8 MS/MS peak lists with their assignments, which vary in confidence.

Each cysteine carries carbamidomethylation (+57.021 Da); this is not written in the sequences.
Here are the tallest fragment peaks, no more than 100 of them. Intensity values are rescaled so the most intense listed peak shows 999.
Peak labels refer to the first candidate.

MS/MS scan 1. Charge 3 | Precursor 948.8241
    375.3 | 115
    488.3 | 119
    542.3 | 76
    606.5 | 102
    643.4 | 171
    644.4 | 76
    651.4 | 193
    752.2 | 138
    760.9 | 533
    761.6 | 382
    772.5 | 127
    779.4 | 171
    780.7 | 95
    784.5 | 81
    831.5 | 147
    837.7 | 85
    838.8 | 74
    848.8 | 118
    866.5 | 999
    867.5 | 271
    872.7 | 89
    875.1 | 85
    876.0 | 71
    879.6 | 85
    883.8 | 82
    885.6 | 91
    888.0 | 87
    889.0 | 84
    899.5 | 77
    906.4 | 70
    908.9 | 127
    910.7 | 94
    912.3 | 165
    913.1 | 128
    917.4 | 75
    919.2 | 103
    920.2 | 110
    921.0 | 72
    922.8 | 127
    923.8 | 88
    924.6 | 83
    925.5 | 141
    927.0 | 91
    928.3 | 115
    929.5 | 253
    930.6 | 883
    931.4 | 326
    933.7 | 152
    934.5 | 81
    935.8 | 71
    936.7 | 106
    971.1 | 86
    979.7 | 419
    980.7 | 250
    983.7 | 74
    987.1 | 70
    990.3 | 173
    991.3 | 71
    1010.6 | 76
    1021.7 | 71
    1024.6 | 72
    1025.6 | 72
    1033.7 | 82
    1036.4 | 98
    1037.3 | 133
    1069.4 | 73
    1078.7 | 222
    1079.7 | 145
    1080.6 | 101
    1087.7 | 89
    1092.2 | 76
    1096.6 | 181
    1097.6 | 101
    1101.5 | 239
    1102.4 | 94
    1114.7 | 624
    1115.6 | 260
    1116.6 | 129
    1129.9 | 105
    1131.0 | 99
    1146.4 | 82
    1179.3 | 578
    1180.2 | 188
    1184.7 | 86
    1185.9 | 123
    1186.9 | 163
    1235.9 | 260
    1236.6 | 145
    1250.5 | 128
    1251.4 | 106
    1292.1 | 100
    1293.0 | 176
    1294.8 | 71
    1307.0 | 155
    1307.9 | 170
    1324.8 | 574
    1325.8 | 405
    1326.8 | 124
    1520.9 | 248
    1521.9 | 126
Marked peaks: y3+ 375.3 | y4+ 488.3 | y5+ 651.4 | y6+ 779.4 | y7+ 866.5 | y8+ 979.7 | y9+ 1078.7 | y11+ 1294.8 | y13+ 1520.9 | y13++ 760.9 | y20++ 1146.4 | b7+ 784.5 | b10+ 1114.7 | b12+ 1324.8 | b17++ 933.7 | b18++ 990.3 | b19++ 1033.7 | b21++ 1179.3 | b22++ 1235.9 | b10-H2O+ 1096.6 | b19-H2O++ 1024.6 | y7+ 13C 867.5 | y8+ 13C 980.7 | y9+ 13C 1079.7 | b10+ 13C 1115.6 | b12+ 13C 1325.8 | y13+ 13C 1521.9
Peptide call: MPLLVTESGWPLPESEVISQYLLDK
Probability: 0.99
PTMs: none
Calculated monoisotopic mass: 2843.4667 Da
Matched intensity: 45%
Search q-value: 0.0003
Order not fixed by the main ion series: M1-V5, T6-E7, S8-W10, P11-L12, P13-E14, S15-E16, L23-K25

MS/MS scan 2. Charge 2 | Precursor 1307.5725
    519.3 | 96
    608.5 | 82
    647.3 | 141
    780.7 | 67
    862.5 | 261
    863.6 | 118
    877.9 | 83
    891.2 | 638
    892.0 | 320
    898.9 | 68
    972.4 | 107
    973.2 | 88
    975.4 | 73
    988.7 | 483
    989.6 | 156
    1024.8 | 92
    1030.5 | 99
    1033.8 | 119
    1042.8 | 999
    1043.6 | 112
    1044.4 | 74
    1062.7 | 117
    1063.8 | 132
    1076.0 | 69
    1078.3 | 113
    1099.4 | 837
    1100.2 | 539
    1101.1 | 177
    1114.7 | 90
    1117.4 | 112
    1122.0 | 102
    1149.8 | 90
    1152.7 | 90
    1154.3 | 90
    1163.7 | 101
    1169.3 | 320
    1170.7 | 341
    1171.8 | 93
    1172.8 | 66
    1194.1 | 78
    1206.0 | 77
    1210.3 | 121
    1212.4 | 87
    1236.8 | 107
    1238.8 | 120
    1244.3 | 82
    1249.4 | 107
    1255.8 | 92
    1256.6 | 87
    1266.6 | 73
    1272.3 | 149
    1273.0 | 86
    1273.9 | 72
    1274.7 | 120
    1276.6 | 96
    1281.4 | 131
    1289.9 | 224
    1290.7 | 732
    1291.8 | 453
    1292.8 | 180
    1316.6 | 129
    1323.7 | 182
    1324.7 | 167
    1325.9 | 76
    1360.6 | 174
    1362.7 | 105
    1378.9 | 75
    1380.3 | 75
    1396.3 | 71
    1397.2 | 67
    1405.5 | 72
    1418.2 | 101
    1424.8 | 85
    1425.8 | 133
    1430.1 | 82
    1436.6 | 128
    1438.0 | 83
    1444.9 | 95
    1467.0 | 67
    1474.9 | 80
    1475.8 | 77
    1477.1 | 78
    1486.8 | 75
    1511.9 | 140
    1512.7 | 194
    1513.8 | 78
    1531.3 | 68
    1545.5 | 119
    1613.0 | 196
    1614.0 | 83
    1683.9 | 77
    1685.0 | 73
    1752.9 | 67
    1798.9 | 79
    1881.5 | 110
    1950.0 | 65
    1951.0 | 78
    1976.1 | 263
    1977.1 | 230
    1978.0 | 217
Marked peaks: y4+ 519.3 | y6+ 647.3 | y8+ 862.5 | y9+ 975.4 | y10+ 1062.7 | y11+ 1149.8 | y12+ 1236.8 | y13+ 1323.7 | y14+ 1424.8 | y15+ 1511.9 | y16+ 1613.0 | y17+ 1683.9 | y18+ 1798.9 | y21++ 1042.8 | y22++ 1078.3 | b18+ 1752.9 | y18-H2O++ 891.2 | b13-NH3+ 1274.7 | b14-H2O+ 1360.6 | b20-H2O+ 1950.0 | y8+ 13C 863.6 | y13+ 13C 1324.7 | y16+ 13C 1614.0 | y17+ 13C 1685.0
Peptide call: EDQSAPSTDATSTSSSSLSQGAASWR
Probability: 0.99
PTMs: none
Calculated monoisotopic mass: 2613.1427 Da
Matched intensity: 28%
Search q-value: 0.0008
Order not fixed by the main ion series: E1-S4, P6-T8, S19-Q20, G21-A22, A23-R26

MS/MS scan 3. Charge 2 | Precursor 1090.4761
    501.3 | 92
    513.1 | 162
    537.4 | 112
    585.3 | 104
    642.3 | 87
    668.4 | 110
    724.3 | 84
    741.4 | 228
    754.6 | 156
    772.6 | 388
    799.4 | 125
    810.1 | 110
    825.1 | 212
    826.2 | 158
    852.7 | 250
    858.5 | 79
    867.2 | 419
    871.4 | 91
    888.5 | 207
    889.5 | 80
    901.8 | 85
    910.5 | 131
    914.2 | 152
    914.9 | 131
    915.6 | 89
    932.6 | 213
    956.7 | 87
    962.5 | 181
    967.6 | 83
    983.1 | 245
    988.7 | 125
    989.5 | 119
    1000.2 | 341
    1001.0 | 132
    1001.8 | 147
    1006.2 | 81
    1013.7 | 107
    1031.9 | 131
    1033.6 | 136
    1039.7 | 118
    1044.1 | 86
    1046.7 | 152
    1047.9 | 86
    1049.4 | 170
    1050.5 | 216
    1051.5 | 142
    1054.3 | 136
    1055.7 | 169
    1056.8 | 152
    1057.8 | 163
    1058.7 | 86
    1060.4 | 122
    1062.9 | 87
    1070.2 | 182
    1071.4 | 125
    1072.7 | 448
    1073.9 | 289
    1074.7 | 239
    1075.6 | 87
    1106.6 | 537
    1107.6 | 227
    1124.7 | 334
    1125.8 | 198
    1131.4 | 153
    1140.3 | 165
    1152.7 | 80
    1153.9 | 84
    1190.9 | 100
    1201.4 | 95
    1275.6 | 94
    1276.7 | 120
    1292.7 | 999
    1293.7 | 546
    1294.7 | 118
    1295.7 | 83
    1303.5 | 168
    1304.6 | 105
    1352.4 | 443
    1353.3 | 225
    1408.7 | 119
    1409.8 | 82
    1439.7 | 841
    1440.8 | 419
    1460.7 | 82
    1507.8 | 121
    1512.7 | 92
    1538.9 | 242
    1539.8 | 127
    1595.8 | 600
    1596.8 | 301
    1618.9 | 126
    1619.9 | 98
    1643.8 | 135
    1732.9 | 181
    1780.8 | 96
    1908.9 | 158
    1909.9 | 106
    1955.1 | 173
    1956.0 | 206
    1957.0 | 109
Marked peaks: y4+ 537.4 | y5+ 668.4 | y6+ 799.4 | y7+ 962.5 | y9+ 1106.6 | y10+ 1292.7 | y11+ 1439.7 | y12+ 1538.9 | y13+ 1595.8 | y14+ 1732.9 | y14++ 867.2 | y15++ 932.6 | y16++ 983.1 | y17++ 1033.6 | b5+ 585.3 | b6+ 642.3 | b7+ 741.4 | b8+ 888.5 | b13+ 1512.7 | b14+ 1643.8 | b15+ 1780.8 | b16+ 1908.9 | y10-NH3+ 1275.6 | b7-NH3+ 724.3 | b8-NH3+ 871.4 | b8+ 13C 889.5 | y9+ 13C 1107.6 | y10+ 13C 1293.7 | y11+ 13C 1440.8 | y12+ 13C 1539.8 | y13+ 13C 1596.8 | b16+ 13C 1909.9
Peptide call: NTTMHGVFWGSYMMHQPR
Probability: 0.99
PTMs: none
Calculated monoisotopic mass: 2178.9550 Da
Matched intensity: 44%
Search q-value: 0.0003
Order not fixed by the main ion series: G10-S11, P17-R18

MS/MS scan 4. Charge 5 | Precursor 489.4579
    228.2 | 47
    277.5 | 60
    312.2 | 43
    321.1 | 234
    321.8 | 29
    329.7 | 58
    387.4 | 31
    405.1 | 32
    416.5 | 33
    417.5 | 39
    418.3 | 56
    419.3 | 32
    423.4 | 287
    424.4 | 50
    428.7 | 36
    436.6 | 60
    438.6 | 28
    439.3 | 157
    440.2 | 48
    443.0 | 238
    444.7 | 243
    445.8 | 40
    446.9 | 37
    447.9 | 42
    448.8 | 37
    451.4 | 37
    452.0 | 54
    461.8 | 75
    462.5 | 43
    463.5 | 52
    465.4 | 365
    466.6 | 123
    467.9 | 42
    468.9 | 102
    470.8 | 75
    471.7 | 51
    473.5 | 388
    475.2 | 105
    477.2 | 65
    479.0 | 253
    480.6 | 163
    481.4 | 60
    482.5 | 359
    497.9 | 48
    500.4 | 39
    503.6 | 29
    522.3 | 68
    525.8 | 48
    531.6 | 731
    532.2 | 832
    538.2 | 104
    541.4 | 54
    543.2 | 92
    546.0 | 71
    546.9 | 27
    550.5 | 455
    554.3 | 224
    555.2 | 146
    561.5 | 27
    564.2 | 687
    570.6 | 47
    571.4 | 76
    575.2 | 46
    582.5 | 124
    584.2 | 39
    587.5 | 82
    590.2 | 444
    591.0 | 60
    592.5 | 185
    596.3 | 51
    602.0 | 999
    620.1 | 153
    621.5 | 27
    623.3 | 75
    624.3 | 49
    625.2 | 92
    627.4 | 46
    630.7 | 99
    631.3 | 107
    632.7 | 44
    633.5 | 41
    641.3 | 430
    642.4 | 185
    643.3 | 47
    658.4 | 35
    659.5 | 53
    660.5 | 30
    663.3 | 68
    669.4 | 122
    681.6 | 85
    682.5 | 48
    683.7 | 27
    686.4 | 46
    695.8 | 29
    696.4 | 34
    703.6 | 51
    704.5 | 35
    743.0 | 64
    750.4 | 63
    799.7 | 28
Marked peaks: y3+ 439.3 | y4+ 554.3 | y5+ 641.3 | b2+ 228.2 | b6+ 658.4 | b9++ 465.4 | b13+++ 475.2 | b15+++ 531.6 | b16+++ 564.2 | b17+++ 602.0 | b19+++ 669.4 | y3+ 13C 440.2 | y5+ 13C 642.4
Peptide call: VKLSTEGVDKIHDLGPLSDYEK
Probability: 0.75

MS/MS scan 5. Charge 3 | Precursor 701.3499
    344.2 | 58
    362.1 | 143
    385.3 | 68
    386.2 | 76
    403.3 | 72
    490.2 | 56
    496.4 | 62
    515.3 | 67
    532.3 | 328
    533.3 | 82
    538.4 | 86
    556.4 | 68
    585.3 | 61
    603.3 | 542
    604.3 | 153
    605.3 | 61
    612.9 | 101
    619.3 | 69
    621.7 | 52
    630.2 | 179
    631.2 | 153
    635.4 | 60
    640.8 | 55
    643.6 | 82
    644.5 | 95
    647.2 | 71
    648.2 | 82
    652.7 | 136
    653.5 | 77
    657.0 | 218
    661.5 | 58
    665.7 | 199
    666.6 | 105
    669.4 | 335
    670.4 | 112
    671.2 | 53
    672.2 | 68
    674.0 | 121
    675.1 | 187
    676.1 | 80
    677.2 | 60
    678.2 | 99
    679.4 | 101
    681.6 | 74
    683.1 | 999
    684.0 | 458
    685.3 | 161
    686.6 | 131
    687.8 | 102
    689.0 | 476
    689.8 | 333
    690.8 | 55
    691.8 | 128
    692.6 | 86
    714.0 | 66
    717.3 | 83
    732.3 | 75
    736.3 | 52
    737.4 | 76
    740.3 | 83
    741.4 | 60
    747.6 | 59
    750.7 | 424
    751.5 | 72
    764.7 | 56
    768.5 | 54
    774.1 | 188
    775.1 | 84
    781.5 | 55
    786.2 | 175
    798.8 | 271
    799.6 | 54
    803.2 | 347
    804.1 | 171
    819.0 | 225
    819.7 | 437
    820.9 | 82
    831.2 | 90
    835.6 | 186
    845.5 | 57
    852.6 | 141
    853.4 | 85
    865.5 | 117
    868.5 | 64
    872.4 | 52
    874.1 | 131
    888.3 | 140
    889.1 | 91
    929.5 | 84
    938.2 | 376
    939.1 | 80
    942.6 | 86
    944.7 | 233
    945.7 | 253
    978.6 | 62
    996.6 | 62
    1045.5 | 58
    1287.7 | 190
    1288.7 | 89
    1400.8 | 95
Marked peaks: y3+ 403.3 | y4+ 532.3 | y5+ 603.3 | y9+ 1045.5 | y12++ 717.3 | y13++ 774.1 | y15++ 874.1 | y16++ 938.2 | b5+ 556.4 | b6+ 669.4 | b11+ 1287.7 | b11++ 644.5 | b12+ 1400.8 | b13++ 750.7 | b14++ 786.2 | b17++ 978.6 | y3-H2O+ 385.3 | y3-NH3+ 386.2 | y4-NH3+ 515.3 | y5-H2O+ 585.3 | b5-H2O+ 538.4 | b7-NH3+ 781.5 | b11-H2O++ 635.4 | b12-H2O++ 691.8 | y4+ 13C 533.3 | y5+ 13C 604.3 | b6+ 13C 670.4 | b11+ 13C 1288.7
Peptide call: NIQSLLECVDDIVAEQQK
Probability: 0.99
PTMs: only the fixed ones
Calculated monoisotopic mass: 2101.0361 Da
Matched intensity: 30%
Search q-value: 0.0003
Order not fixed by the main ion series: N1-I2, S4-L5, E7-V9

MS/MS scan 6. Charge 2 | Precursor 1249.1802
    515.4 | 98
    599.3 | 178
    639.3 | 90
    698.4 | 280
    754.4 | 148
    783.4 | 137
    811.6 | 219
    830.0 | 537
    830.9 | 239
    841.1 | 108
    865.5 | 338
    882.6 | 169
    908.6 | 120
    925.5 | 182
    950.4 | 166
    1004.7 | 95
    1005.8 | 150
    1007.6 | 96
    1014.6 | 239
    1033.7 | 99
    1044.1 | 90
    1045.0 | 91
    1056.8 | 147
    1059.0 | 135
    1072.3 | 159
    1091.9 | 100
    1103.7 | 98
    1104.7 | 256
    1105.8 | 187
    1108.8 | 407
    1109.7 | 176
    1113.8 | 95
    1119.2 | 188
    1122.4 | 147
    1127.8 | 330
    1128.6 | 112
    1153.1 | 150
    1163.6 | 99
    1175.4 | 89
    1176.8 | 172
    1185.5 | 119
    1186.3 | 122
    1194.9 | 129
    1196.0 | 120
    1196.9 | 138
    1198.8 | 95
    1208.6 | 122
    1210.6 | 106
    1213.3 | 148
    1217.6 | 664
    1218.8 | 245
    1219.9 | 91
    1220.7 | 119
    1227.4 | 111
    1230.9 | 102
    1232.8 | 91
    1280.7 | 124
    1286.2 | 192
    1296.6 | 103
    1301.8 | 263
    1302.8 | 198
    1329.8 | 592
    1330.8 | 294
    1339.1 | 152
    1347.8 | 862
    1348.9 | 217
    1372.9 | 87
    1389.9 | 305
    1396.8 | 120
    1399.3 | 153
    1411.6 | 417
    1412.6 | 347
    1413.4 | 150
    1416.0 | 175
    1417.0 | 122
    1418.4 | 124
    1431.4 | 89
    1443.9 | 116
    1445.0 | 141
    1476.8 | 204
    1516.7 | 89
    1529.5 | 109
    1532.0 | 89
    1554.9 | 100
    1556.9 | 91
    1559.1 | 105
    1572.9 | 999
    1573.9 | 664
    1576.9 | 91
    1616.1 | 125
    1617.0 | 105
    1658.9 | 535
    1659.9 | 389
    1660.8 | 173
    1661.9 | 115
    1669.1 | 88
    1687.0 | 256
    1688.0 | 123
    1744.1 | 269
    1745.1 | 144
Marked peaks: y5+ 515.4 | y8+ 754.4 | y9+ 882.6 | y11+ 1108.8 | y14+ 1347.8 | y16+ 1572.9 | y17+ 1687.0 | y19++ 950.4 | y20++ 1014.6 | y21++ 1072.3 | b6+ 599.3 | b7+ 698.4 | b8+ 811.6 | b9+ 925.5 | b14+ 1389.9 | b17+ 1744.1 | b23++ 1127.8 | y13-H2O+ 1232.8 | b9-NH3+ 908.6 | b10-H2O+ 1004.7 | b13-NH3+ 1301.8 | y11+ 13C 1109.7 | b13-NH3+ 13C 1302.8 | y14+ 13C 1348.9 | y16+ 13C 1573.9 | y17+ 13C 1688.0 | b17+ 13C 1745.1
Peptide call: AAIVDEVLNPKPAAPEKPAAAAEPK
Probability: 0.99
PTMs: none
Calculated monoisotopic mass: 2496.3588 Da
Matched intensity: 37%
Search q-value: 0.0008
Order not fixed by the main ion series: A1-V4, P10-K11, P12-A14, P15-E16, P18-A20, A21-E23, P24-K25

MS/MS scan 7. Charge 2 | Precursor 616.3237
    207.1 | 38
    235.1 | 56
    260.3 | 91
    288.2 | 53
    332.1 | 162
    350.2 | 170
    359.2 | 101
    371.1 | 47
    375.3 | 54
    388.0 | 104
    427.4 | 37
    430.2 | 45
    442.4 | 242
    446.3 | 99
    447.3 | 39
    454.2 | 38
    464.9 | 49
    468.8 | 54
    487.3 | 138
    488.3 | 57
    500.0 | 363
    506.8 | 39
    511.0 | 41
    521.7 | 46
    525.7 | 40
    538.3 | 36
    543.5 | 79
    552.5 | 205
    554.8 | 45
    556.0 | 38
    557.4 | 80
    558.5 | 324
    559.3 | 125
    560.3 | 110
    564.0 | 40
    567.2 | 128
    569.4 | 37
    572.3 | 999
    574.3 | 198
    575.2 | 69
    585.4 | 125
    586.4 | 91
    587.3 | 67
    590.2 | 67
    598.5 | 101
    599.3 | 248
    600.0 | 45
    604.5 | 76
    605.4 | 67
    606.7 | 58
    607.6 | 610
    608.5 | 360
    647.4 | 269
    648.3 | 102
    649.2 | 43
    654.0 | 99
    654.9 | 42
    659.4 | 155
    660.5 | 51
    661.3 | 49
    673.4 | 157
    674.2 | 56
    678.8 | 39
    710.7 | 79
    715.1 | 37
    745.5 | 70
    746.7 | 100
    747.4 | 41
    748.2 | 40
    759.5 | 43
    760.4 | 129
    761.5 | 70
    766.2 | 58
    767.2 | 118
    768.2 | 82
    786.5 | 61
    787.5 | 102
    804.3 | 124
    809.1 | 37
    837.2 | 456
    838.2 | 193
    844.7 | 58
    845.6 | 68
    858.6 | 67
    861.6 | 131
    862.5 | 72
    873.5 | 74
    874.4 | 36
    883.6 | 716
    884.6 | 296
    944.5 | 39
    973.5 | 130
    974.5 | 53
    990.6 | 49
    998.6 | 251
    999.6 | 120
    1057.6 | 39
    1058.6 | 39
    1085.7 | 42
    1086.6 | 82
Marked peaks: y2+ 288.2 | y3+ 359.2 | y4+ 430.2 | y5+ 487.3 | y6+ 647.4 | y7+ 760.4 | y8+ 861.6 | y9+ 990.6 | y10++ 552.5 | b6+ 585.4 | b7+ 745.5 | b9+ 873.5 | b10+ 944.5 | b11+ 1057.6 | y9-NH3+ 973.5 | y10-NH3+ 1086.6 | b5-H2O+ 454.2 | precursor-H2O++ 607.6 | y5+ 13C 488.3 | y6+ 13C 648.3 | y7+ 13C 761.5 | y8+ 13C 862.5 | b9+ 13C 874.4 | y9-NH3+ 13C 974.5
Peptide call: AGLETLCGAALR
Probability: 0.99
PTMs: only the fixed ones
Calculated monoisotopic mass: 1230.6391 Da
Matched intensity: 23%
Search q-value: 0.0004
Order not fixed by the main ion series: A1-G2

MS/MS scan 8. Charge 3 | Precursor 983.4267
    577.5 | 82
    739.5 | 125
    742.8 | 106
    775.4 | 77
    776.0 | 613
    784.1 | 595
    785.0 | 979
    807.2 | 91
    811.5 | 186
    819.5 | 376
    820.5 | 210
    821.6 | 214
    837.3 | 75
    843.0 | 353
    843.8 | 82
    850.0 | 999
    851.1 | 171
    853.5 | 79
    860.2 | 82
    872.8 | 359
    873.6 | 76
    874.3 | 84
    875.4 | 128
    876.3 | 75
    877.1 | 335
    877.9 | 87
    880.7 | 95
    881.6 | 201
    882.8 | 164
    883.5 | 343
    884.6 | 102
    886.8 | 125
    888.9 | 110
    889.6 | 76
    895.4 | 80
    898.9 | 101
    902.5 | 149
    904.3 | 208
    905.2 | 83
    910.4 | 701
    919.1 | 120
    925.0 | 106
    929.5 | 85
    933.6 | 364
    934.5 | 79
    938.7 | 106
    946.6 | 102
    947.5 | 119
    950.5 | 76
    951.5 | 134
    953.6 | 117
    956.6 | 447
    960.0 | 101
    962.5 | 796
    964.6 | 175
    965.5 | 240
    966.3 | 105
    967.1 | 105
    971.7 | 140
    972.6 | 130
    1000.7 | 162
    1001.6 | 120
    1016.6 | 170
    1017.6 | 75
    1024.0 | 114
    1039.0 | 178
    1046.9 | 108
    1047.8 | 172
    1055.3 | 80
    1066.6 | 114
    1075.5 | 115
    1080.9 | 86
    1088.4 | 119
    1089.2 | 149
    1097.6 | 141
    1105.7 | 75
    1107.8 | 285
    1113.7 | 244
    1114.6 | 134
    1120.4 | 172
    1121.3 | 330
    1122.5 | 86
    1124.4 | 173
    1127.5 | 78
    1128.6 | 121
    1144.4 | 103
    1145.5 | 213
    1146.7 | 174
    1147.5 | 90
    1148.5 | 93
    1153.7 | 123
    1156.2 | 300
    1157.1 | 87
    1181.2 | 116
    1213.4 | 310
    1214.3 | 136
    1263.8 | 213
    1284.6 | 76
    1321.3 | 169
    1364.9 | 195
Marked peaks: y7+ 739.5 | y8+ 902.5 | y9+ 1016.6 | y10+ 1153.7 | y11+ 1284.6 | y13++ 742.8 | y14++ 811.5 | y15++ 877.1 | y16++ 933.6 | y19++ 1120.4 | y20++ 1156.2 | y21++ 1213.4 | y22++ 1263.8 | y22+++ 843.0 | y23++ 1321.3 | y24++ 1364.9 | y24+++ 910.4 | b17++ 967.1 | b18++ 1024.0 | b19++ 1105.7 | b16-H2O++ 889.6 | y9+ 13C 1017.6
Peptide call: GYSDTNAM[Oxidation]QVIMHEAMHNYGLEHAGR
Probability: 0.98
PTMs: oxidation on M8
Calculated monoisotopic mass: 2947.2800 Da
Matched intensity: 24%
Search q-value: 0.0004
Order not fixed by the main ion series: G1-Y2, M8-V10, E14-A15, G20-R26

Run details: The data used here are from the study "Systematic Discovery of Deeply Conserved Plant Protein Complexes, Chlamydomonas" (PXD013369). Species sampled: Chlamydomonas reinhardtii. Experimental condition: run type: fraction series; strain: UTEX 2337 (cell wall-less); material: whole cells; extract: nuclear extract (CelLytic PN kit); method: size exclusion fractionation (BioSep-SEC-s4000), Orbitrap Fusion; fraction: 34. Protease for the digest: trypsin. Low-resolution MS/MS; allow 0.5 m/z on fragment masses.